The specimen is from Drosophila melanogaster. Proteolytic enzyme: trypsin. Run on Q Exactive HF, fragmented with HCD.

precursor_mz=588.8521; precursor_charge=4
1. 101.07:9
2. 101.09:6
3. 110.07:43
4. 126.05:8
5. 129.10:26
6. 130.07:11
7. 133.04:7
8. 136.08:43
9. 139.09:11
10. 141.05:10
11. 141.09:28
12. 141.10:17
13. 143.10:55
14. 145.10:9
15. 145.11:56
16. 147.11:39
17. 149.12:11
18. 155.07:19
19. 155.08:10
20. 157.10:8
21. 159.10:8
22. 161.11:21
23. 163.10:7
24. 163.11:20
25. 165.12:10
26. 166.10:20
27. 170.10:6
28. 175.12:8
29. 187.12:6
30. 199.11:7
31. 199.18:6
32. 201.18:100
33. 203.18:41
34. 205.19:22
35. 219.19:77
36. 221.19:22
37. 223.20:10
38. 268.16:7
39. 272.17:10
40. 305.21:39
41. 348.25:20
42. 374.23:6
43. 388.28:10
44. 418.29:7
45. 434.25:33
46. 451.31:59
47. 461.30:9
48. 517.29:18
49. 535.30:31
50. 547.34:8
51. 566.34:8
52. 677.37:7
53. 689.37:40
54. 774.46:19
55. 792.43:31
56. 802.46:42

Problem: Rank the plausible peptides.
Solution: [iTRAQ8plex]-ETPGLIVNK[iTRAQ8plex]PEDK[iTRAQ8plex]
How sure: 99%

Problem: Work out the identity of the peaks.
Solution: internal-PGL (268.16), whole tag (305.21), b1 (434.25), y1 (451.31), b2-H2O (517.29), b2 (535.30), y2 (566.34), y3-H2O (677.37), b4 (689.37), a5 (774.46), y4 (792.43), b5 (802.46)

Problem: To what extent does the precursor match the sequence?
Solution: Error -1.5 ppm vs. calculated m/z 588.8530.